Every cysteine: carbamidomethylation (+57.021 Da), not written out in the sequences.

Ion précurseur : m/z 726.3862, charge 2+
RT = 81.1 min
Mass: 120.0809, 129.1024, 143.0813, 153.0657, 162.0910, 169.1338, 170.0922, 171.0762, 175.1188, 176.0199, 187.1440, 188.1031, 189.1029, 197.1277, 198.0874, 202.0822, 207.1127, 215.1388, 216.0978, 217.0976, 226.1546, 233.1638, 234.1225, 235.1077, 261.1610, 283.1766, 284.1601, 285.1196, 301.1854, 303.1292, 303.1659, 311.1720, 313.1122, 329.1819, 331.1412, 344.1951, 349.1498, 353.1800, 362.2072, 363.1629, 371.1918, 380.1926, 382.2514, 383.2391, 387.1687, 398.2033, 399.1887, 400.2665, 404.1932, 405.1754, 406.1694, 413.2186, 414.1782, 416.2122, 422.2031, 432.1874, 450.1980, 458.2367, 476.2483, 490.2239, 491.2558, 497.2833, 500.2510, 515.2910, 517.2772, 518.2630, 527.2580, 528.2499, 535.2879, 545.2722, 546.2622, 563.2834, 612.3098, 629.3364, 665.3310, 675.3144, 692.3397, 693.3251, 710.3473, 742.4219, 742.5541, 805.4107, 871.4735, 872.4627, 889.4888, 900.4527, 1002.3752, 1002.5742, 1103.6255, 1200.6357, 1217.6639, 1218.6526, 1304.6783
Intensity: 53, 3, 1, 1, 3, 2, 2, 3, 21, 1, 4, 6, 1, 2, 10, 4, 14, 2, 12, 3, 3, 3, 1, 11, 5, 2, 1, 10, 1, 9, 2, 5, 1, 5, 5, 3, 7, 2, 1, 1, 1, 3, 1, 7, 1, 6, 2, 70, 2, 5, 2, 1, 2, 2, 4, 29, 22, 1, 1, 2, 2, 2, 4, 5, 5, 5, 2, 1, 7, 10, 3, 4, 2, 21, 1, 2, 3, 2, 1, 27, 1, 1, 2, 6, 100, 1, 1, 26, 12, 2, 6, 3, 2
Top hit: FSNTIFINDPKR, probability 99%
PTMs: none
Elemental formula: C66H102N18O19
Precursor error: +0.7 ppm
Share of listed intensity explained: 86%
Bond coverage: 9 of 11
From protein: Enoyl-CoA hydratase/isomerase domain-containing protein (LtaPh_3633800, A0A640KUU3)
Position in protein: 249-260
Neutral mass: 1450.758 Da
Order not shown by the fragments: F1-S2, P10-K11
Fragment annotation: 120.0809 immonium F; 175.1188 y1; 187.1440 internal TI-CO; 188.1031 internal NT-CO; 197.1277 internal TI-H2O; 198.0874 internal NT-H2O; 202.0822 internal SN; 207.1127 a2; 215.1388 internal TI; 216.0978 internal NT; 217.0976 b2-H2O; 226.1546 internal PK; 233.1638 internal IF-CO; 235.1077 b2; 261.1610 internal IF; 285.1196 internal SNT-H2O; 303.1292 internal SNT; 311.1720 internal NTI-H2O; 329.1819 internal NTI; 331.1412 b3-H2O; 344.1951 internal TIF-H2O; 349.1498 b3; 362.2072 internal TIF; 383.2391 y3-NH3; 400.2665 y3; 416.2122 internal SNTI; 422.2031 a4; 432.1874 b4-H2O; 450.1980 b4; 476.2483 internal NTIF; 497.2833 y4-H2O; 515.2910 y4; 535.2879 a5; 545.2722 b5-H2O; 563.2834 b5; 612.3098 y5-NH3; 629.3364 y5; 692.3397 b6-H2O; 693.3251 b6-NH3; 710.3473 b6; 742.4219 y6; 871.4735 y7-H2O; 872.4627 y7-NH3; 889.4888 y7; 1002.5742 y8; 1103.6255 y9; 1200.6357 y10-NH3; 1217.6639 y10

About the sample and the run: The study's record names Leishmania tarentolae and Trypanosoma cruzi cruzi. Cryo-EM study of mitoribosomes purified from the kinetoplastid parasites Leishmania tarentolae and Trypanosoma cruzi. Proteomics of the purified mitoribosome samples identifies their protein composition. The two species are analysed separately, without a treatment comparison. Proteins were cut into peptides with trypsin. The instrument used was Q Exactive.